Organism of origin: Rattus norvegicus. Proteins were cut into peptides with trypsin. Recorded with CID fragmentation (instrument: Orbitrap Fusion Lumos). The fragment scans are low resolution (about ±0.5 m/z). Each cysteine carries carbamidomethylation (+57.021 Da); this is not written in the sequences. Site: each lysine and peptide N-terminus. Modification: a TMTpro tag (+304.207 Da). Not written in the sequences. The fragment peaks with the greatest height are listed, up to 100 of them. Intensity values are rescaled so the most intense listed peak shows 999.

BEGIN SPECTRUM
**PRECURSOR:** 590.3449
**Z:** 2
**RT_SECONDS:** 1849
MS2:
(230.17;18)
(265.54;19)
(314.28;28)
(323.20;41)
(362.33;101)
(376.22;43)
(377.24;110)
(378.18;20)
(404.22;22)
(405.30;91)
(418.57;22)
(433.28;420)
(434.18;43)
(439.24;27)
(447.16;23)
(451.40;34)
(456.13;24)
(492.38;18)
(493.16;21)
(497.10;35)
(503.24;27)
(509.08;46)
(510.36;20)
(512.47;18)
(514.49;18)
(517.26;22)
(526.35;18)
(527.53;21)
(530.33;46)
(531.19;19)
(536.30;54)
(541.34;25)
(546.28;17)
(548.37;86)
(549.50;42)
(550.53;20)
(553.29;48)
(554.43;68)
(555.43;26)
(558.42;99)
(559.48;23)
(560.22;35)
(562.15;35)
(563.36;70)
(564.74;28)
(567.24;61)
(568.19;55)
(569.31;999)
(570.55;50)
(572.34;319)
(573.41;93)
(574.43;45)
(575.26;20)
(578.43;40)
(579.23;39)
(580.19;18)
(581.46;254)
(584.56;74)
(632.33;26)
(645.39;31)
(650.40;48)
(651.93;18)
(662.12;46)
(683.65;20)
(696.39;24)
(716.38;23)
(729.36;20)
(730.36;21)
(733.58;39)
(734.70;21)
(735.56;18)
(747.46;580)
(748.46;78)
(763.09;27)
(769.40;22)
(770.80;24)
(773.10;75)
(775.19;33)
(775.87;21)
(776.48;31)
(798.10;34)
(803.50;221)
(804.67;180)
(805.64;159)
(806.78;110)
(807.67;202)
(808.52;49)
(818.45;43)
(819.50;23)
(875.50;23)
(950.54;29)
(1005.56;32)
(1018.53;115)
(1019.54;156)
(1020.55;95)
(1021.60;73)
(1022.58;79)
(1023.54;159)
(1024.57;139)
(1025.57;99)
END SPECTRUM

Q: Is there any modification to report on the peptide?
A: No, nothing to report.

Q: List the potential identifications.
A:
- GAPPPPPSR, 99%

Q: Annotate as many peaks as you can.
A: b1 (362.33), a2 (405.30), b2 (433.28), b2 iso1 (434.18), y4-NH3 (439.24), b3 (530.33), b3 iso1 (531.19), y5-NH3 (536.30), y5 (553.29), prec-H2O^2 (581.46), y6 (650.40), y7 (747.46), y7 iso1 (748.46), b6-H2O (803.50), y8 (818.45), y8 iso1 (819.50), b8 (1005.56)